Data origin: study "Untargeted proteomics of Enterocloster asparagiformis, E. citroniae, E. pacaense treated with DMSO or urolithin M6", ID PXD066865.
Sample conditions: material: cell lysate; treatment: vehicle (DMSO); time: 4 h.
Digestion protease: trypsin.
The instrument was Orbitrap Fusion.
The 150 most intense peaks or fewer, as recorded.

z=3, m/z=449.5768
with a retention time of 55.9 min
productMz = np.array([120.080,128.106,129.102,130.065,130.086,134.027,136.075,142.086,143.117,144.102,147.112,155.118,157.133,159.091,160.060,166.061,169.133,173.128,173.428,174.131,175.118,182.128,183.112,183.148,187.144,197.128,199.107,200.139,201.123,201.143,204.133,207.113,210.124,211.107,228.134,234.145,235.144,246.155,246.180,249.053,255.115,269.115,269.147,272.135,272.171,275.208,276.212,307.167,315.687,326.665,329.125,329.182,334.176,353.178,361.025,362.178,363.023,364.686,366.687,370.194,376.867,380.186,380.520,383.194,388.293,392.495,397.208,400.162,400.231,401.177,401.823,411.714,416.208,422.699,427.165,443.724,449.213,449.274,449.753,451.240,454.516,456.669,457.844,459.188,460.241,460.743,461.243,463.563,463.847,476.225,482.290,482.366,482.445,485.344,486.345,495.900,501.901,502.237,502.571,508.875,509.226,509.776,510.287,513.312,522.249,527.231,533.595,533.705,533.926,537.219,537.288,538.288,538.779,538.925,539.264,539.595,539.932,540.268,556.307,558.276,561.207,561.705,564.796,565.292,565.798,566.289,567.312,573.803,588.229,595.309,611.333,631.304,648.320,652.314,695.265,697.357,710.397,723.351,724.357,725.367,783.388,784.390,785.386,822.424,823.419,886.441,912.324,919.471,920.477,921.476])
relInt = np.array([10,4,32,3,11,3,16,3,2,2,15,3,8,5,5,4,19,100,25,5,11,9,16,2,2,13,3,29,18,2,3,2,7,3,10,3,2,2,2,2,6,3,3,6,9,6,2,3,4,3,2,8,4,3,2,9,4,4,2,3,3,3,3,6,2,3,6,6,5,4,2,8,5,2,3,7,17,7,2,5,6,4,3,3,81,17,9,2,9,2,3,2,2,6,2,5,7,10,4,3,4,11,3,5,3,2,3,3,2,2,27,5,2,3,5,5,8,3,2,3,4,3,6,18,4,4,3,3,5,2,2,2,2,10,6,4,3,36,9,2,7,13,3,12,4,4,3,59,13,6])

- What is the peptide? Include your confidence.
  {"SIQVPVADHQPR": "high, 99%"}

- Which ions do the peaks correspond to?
  169.13 int. VP-CO, 173.13 a2+, 174.13 a2+ iso1, 175.12 y1+, 183.11 b2-H2O+, 197.13 int. VP, 200.14 int. QV-CO, 201.12 b2+, 201.14 int. QV-CO iso1, 228.13 int. QV, 269.15 y4++, 272.17 y2+, 326.67 y5++, 329.18 b3+, 353.18 y6-H2O++, 362.18 y6++, 383.19 int. PVAD, 400.23 y3+, 411.71 y7++, 451.24 y8-H2O++, 460.24 y8++, 460.74 y8++ iso1, 461.24 y8++ iso2, 509.78 y9++, 537.29 y4+, 538.29 y4+ iso1, 564.80 y10-H2O++, 565.29 y10-NH3++, 565.80 y10-NH3++ iso1, 573.80 y10++, 652.31 y5+, 723.35 y6+, 724.36 y6+ iso1, 822.42 y7+, 919.47 y8+, 920.48 y8+ iso1, 921.48 y8+ iso2

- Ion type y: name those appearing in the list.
  y1, y2, y3, y4, y5, y6, y7, y8, y9 and y10.